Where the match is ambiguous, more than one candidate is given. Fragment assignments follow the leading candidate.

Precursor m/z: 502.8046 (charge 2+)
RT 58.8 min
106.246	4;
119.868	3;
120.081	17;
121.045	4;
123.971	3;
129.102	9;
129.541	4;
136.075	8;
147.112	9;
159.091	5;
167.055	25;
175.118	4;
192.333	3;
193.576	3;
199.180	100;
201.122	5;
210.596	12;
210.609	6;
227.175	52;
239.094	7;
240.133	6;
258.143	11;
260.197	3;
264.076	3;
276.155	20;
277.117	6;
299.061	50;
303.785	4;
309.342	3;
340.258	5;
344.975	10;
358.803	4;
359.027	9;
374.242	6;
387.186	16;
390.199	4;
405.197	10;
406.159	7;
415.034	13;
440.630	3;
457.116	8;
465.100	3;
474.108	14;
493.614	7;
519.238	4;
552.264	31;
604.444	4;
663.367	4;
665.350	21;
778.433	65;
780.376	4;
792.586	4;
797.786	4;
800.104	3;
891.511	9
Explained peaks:
147.11 → y1 +K
276.16 → y2 +E
405.20 → y3 +E
552.26 → y4 +F
665.35 → y5 +L
778.43 → y6 +L
891.51 → y7 +I
227.18 → b2 +LI
340.26 → b3 +L
129.10 → y1-H2O
258.14 → y2-H2O
387.19 → y3-H2O
199.18 → a2
277.12 → int(FE)
374.24 → int(LLF)
390.20 → int(LFE)
406.16 → int(FEE)
120.08 → Imm-F
Rank 1: LILLFEEK (99%)
PTMs: none | Molecular formula: C49H81N9O13 | Theoretical neutral mass: 1003.5954 Da | Intensity explained: 60% | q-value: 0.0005 | Measured neutral mass: 1003.595 Da

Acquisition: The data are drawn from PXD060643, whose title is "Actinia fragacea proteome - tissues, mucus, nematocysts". The specimen is from Actinia fragacea. Recorded for this sample: extract: SDT buffer protein extract, trypsin digest. Enzyme used for proteolysis: trypsin. Precursors were fragmented using HCD; instrument: Q Exactive HF.